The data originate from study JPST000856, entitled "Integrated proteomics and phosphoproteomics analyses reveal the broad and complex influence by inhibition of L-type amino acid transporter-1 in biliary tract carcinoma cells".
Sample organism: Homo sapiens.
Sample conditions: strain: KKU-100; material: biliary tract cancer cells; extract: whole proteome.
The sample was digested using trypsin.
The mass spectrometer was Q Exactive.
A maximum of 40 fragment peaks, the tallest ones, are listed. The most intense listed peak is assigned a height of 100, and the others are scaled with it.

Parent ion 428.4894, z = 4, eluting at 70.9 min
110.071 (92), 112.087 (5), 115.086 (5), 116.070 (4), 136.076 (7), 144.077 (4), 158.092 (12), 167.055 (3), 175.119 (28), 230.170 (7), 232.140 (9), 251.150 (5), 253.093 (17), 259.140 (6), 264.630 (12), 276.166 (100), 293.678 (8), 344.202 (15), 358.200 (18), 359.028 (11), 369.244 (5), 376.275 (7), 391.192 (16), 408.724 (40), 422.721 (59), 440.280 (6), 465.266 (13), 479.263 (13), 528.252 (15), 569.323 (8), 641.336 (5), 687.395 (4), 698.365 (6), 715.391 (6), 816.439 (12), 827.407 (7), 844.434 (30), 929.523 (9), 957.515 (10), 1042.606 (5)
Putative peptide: (+229.16)-RAEEELLLHDTR (0.99)
Modifications: a TMT 6/10/11-plex tag on the N-terminus; Mass error: +1.3 ppm; Matched intensity: 80%; Backbone bonds with an ion: 9 of 11; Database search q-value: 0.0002; Species: Homo sapiens; Neutral mass: 1709.928 Da
Explained peaks:
110.071 92 immonium H
112.087 5 immonium R-NH3
115.086 5 ?
116.070 4 ?
136.076 7 ?
144.077 4 ?
158.092 12 y(1)-NH3+
167.055 3 ?
175.119 28 y(1)+
230.170 7 tag ion
232.140 9 ?
251.150 5 int. LH
253.093 17 int. HD
259.140 6 y(2)-NH3+
264.630 12 y(4)++
276.166 100 y(2)+
293.678 8 b(3)++
344.202 15 ?
358.200 18 b(4)++
359.028 11 ?
369.244 5 ?
376.275 7 ?
391.192 16 y(3)+
408.724 40 ?
422.721 59 b(5)++
440.280 6 b(2)-NH3+
465.266 13 ?
479.263 13 b(6)++
528.252 15 y(4)+
569.323 8 b(3)-NH3+
641.336 5 y(5)+
687.395 4 a(4)+
698.365 6 b(4)-NH3+
715.391 6 b(4)+
816.439 12 a(5)+
827.407 7 b(5)-NH3+
844.434 30 b(5)+
929.523 9 a(6)+
957.515 10 b(6)+
1042.606 5 ?